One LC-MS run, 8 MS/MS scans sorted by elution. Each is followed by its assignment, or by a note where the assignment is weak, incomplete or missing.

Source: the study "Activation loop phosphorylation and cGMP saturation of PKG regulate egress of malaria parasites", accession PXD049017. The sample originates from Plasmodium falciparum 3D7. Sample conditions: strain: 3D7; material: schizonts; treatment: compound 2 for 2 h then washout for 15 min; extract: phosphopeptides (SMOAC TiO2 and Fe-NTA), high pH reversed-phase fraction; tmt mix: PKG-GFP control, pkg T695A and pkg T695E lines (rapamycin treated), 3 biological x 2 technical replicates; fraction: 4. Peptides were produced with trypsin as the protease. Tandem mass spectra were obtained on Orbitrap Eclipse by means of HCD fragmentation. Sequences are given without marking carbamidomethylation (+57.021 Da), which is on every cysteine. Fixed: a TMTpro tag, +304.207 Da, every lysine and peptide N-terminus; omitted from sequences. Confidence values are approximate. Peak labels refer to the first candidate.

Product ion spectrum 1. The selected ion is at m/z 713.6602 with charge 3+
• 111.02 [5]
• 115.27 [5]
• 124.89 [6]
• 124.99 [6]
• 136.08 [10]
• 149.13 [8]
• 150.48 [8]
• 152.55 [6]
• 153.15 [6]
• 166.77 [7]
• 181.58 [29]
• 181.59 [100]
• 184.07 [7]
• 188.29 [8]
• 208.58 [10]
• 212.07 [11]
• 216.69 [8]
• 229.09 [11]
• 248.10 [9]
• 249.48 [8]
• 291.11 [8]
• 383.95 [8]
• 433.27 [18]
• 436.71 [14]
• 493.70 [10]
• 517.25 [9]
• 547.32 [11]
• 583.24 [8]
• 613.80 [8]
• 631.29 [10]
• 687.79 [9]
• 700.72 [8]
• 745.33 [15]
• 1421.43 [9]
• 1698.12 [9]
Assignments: 517.25 (y4), 631.29 (y5), 745.33 (y6), 433.27 (b1), 547.32 (b2), 136.08 (Imm-Y)
Suggested sequence: QNNNNNNNYNNNNNR
Match confidence: 90%
Alternative assignments: none
PTMs: only the fixed ones
Share of listed intensity explained: 17%
Backbone bonds with an ion: 5 of 14
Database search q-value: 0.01
Protein: Nucleoporin NUP313, putative (PF3D7_1446500, Q8IL08)
Residues the ladder does not order: N3-Y9, N12-R15

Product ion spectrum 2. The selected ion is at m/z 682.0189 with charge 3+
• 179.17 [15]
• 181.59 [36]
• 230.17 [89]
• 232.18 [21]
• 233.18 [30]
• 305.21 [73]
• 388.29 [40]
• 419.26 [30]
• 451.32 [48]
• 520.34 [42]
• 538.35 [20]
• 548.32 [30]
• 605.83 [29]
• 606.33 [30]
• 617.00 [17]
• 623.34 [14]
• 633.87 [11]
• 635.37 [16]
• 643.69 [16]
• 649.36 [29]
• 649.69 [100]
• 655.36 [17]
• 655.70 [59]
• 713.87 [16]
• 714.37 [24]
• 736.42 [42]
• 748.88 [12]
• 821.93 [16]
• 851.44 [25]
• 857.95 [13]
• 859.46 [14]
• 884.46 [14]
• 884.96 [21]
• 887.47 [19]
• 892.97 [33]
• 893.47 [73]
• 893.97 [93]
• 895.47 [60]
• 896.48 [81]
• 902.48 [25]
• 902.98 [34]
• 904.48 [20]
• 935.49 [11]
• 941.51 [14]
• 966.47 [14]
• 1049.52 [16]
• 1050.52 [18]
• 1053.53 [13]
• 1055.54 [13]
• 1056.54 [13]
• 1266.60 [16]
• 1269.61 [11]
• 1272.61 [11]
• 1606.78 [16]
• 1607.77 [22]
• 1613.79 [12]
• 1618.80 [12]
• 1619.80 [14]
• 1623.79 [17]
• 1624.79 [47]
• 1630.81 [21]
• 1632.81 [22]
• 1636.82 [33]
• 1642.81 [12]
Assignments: 451.32 (y1), 419.26 (b1), 548.32 (b4 2+), 605.83 (b5 2+), 713.87 (b7 2+), 520.34 (y2-H3PO4), 635.37 (y3-H3PO4), 736.42 (y4-H3PO4), 851.44 (y5-H3PO4), 966.47 (y6-H3PO4), 1607.77 (y8-H2O), 649.36 (precursor-H3PO4 3+), 305.21 (cleaved tag), 606.33 (b5 2+ M+1), 714.37 (b7 2+ M+1)
Suggested sequence: NKEDDTDS(+79.97)K
Match confidence: 95%
Alternative assignments: none
PTMs: phosphorylation on S8
Share of listed intensity explained: 26%
Backbone bonds with an ion: 5 of 8
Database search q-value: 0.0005
Protein: Uncharacterized protein (PF3D7_1473400, Q8IKA3)
Residues the ladder does not order: K2-D4, T6-D7

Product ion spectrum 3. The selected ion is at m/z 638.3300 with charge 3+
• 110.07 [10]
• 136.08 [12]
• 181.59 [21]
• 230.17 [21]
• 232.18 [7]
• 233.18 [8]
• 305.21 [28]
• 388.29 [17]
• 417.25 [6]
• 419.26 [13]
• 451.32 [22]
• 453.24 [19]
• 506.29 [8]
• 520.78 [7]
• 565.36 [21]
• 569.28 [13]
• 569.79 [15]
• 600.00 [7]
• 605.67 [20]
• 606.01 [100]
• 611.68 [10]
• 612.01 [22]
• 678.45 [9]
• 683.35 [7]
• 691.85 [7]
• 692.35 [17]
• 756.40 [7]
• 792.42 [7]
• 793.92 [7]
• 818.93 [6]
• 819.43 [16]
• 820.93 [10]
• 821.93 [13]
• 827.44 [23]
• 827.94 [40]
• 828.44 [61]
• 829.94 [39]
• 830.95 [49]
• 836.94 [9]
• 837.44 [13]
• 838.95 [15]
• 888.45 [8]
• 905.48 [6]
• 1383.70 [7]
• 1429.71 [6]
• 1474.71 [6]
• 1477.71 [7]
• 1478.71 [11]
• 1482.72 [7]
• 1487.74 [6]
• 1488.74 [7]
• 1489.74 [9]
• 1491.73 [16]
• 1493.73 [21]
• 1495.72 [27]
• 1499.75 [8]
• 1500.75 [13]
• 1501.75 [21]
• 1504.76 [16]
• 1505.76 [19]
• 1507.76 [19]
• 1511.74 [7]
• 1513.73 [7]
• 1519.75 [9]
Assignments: 451.32 (y1), 565.36 (y2), 678.45 (y3), 419.26 (b1), 506.29 (b2), 905.48 (b5), 453.24 (b5 2+), 827.44 (y4-H2O), 1477.71 (y9-NH3), 888.45 (b5-NH3), 569.28 (b7-H3PO4 2+), 605.67 (precursor-H3PO4 3+), 136.08 (Imm-Y), 305.21 (cleaved tag), 569.79 (b7-H3PO4 2+ M+1), 1478.71 (y9-NH3 M+1)
Suggested sequence: NSQRDYS(+79.97)LNK
Match confidence: 95%
Alternative assignments: none
PTMs: phosphorylation on S7
Share of listed intensity explained: 23%
Backbone bonds with an ion: 6 of 9
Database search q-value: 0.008
Protein: Ubiquitin carboxyl-terminal hydrolase 1, putative (PF3D7_0104300, Q8I296)
Residues the ladder does not order: Q3-D5, Y6-S7

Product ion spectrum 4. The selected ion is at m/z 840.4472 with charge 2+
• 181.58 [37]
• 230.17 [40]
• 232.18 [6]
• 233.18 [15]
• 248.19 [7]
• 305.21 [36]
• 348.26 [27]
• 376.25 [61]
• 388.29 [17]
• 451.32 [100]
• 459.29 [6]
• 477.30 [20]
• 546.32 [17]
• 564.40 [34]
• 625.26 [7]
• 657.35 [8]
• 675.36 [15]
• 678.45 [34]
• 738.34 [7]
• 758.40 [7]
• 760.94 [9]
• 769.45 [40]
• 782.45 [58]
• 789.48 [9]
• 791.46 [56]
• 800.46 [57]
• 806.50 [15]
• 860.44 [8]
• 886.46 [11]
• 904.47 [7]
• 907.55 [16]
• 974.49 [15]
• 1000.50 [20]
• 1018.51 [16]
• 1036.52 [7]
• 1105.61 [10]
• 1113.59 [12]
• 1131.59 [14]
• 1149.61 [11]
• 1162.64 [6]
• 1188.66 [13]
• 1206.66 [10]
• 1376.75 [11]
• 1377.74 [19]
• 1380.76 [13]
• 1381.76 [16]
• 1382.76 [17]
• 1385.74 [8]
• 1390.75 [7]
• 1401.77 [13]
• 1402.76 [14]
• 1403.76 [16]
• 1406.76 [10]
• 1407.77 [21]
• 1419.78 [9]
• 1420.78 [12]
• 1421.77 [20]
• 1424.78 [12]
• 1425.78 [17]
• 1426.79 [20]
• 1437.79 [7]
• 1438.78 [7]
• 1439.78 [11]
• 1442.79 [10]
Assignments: 451.32 (y1), 564.40 (y2), 678.45 (y3), 806.50 (y4), 907.55 (y5), 376.25 (b1), 477.30 (b2), 789.48 (y4-NH3), 1105.61 (y7-H3PO4), 1206.66 (y8-H3PO4), 459.29 (b2-H2O), 546.32 (b3-H3PO4), 675.36 (b4-H3PO4), 904.47 (b6-H3PO4), 1018.51 (b7-H3PO4), 1131.59 (b8-H3PO4), 348.26 (a1), 791.46 (precursor-H3PO4 2+), 305.21 (cleaved tag)
Suggested sequence: ATS(+79.97)ETQNIK
Match confidence: 98%
Alternative assignments: none
PTMs: phosphorylation on S3
Share of listed intensity explained: 41%
Backbone bonds with an ion: 7 of 8
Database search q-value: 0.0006
Protein: Uncharacterized protein (PF3D7_1140400, Q8IHW1)
Residues the ladder does not order: S3-E4

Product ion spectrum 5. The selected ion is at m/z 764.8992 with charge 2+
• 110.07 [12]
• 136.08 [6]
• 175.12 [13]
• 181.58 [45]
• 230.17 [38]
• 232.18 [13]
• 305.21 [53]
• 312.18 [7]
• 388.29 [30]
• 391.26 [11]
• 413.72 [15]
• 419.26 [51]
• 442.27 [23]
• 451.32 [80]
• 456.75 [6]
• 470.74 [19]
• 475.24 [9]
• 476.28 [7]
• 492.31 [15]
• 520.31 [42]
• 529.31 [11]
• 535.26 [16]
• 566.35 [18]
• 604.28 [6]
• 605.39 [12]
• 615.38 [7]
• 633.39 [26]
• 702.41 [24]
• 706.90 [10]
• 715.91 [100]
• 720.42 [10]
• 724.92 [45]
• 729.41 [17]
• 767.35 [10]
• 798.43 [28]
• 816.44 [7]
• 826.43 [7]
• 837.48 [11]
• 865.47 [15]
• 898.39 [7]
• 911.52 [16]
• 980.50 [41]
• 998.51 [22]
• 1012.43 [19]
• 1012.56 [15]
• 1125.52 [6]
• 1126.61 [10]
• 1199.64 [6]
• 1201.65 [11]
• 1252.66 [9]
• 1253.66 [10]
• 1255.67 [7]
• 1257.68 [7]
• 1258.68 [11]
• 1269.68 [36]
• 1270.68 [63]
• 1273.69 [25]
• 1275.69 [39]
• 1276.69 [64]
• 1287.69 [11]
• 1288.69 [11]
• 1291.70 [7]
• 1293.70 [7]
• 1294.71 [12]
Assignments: 451.32 (y1), 566.35 (y2), 729.41 (y3), 419.26 (b1), 520.31 (b2), 633.39 (b3), 798.43 (y4-H3PO4), 911.52 (y5-H3PO4), 1012.56 (y6-H3PO4), 615.38 (b3-H2O), 702.41 (b4-H3PO4), 865.47 (b5-H3PO4), 980.50 (b6-H3PO4), 391.26 (a1), 492.31 (a2), 605.39 (a3), 715.91 (precursor-H3PO4 2+), 136.08 (Imm-Y), 305.21 (cleaved tag)
Suggested sequence: NTLS(+79.97)YDK
Match confidence: 99%
Alternative assignments: none
PTMs: phosphorylation on S4
Share of listed intensity explained: 43%
Backbone bonds with an ion: 6 of 6
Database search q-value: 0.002
Protein: Allantoicase domain-containing protein (PF3D7_0729100, C0H4Q1)
Residues the ladder does not order: none

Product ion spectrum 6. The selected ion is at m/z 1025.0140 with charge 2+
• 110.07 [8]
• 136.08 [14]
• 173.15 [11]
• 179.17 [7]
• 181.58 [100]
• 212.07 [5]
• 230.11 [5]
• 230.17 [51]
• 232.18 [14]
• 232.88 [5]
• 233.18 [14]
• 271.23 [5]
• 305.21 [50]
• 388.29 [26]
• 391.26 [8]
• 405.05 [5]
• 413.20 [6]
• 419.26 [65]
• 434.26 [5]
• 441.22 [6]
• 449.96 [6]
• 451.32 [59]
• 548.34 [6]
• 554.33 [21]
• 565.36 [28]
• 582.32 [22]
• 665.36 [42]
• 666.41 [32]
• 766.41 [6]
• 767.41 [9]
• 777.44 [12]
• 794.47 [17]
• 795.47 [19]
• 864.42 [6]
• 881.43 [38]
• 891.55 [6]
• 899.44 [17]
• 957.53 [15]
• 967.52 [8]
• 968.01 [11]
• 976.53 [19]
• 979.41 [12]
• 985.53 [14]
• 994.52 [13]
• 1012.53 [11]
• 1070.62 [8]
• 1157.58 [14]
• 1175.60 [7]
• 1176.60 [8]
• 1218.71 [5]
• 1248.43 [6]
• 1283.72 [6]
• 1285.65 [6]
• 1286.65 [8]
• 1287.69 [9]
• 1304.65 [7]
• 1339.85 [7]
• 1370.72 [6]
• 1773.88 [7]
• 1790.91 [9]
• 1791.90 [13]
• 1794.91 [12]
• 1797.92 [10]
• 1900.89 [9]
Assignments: 451.32 (y1), 565.36 (y2), 666.41 (y3), 794.47 (y4), 957.53 (y5), 1070.62 (y6), 419.26 (b1), 582.32 (b2), 979.41 (b5), 548.34 (y2-NH3), 777.44 (y4-NH3), 665.36 (b3-H3PO4), 766.41 (b4-H3PO4), 881.43 (b5-H3PO4), 994.52 (b6-H3PO4), 1157.58 (b7-H3PO4), 1285.65 (b8-H3PO4), 391.26 (a1), 554.33 (a2), 230.11 (QT internal), 136.08 (Imm-Y), 305.21 (cleaved tag), 1286.65 (b8-H3PO4 M+1)
Suggested sequence: NYT(+79.97)TDLYQTNK
Match confidence: 90%
Alternative assignments: NYTT(+79.97)DLYQTNK, 10%
Localization is not certain.
PTMs: phosphorylation on T3
Share of listed intensity explained: 49%
Backbone bonds with an ion: 8 of 10
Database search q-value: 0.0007
Protein: Uncharacterized protein (PF3D7_0714200, Q8IBV5)
Residues the ladder does not order: T3-D5

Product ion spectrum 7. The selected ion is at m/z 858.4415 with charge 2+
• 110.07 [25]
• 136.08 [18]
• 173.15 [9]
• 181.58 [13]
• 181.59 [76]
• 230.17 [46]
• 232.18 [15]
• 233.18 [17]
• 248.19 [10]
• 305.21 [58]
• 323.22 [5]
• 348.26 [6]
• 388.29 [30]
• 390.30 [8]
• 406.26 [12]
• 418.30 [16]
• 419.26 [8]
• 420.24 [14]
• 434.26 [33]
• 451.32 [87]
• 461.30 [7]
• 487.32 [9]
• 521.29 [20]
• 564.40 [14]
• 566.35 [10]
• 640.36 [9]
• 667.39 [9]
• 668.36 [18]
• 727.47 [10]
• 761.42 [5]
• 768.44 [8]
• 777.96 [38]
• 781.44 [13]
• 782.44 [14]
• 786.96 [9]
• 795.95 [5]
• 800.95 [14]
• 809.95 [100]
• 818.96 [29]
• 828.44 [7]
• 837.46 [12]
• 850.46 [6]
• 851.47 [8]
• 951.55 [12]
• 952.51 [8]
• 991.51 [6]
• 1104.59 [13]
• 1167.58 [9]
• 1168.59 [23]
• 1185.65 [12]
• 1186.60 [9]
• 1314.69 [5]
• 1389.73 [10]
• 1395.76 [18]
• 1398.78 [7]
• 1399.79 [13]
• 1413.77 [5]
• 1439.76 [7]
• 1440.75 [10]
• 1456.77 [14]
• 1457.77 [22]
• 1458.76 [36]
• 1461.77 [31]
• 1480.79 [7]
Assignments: 451.32 (y1), 566.35 (y2), 667.39 (y3), 768.44 (y4), 434.26 (b1), 521.29 (b2), 668.36 (b3), 781.44 (b4), 837.46 (y5-H3PO4), 850.46 (b5-H3PO4), 1167.58 (b8-H3PO4), 406.26 (a1), 640.36 (a3), 305.21 (cleaved tag)
Suggested sequence: ESFLS(+79.97)TTDK
Match confidence: 98%
Alternative assignments: none
PTMs: phosphorylation on S5
Share of listed intensity explained: 26%
Backbone bonds with an ion: 8 of 8
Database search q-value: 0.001
Protein: Phosphoinositide-binding protein, putative (PF3D7_0720700, Q8IBP4)
Residues the ladder does not order: none

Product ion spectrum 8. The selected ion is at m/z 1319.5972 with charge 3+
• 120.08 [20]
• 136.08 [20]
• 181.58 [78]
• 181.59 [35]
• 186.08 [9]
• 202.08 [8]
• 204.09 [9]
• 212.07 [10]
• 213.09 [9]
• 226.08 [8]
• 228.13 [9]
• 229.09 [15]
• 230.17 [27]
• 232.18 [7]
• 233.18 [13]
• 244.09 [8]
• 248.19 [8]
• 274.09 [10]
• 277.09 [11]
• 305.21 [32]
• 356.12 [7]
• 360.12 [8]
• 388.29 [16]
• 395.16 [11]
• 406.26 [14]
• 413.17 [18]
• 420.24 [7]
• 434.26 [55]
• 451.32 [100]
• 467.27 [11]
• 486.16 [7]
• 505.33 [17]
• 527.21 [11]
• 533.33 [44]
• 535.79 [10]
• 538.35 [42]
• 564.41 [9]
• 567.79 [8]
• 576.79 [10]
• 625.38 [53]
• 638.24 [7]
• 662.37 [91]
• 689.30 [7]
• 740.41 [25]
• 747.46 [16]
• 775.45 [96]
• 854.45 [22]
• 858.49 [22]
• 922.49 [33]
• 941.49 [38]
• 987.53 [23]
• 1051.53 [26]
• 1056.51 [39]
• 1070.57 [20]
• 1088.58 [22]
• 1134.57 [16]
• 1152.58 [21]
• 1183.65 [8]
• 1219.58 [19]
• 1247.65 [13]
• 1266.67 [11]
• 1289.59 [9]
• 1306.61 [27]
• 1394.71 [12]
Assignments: 451.32 (y1), 538.35 (y2), 625.38 (y3), 740.41 (y4), 854.45 (y5), 941.49 (y6), 1056.51 (y7), 1219.58 (y8), 1306.61 (y9), 434.26 (b1), 533.33 (b2), 662.37 (b3), 775.45 (b4), 922.49 (b5), 1051.53 (b6), 1152.58 (b7), 1394.71 (b9), 1289.59 (y9-NH3), 858.49 (b5-CH4SO), 987.53 (b6-CH4SO), 1088.58 (b7-CH4SO), 1134.57 (b7-H2O), 1247.65 (b8-H2O), 406.26 (a1), 505.33 (a2), 747.46 (a4), 202.08 (SN internal), 226.08 (EN-H2O internal), 228.13 (NL internal), 229.09 (NN internal), 244.09 (EN internal), 277.09 (M(+15.99)E internal), 120.08 (Imm-F), 136.08 (Imm-Y), 305.21 (cleaved tag)
Suggested sequence: EVELM(+15.99)ETIENLS(+79.97)DDIGSNNFSYDSNDSSK
Match confidence: 60%
Alternative assignments: EVELM(+15.99)ETIENLSDDIGS(+79.97)NNFSYDSNDSSK, 40%
Localization is not certain.
Protein: Uncharacterized protein (PF3D7_1328300, Q8IE43)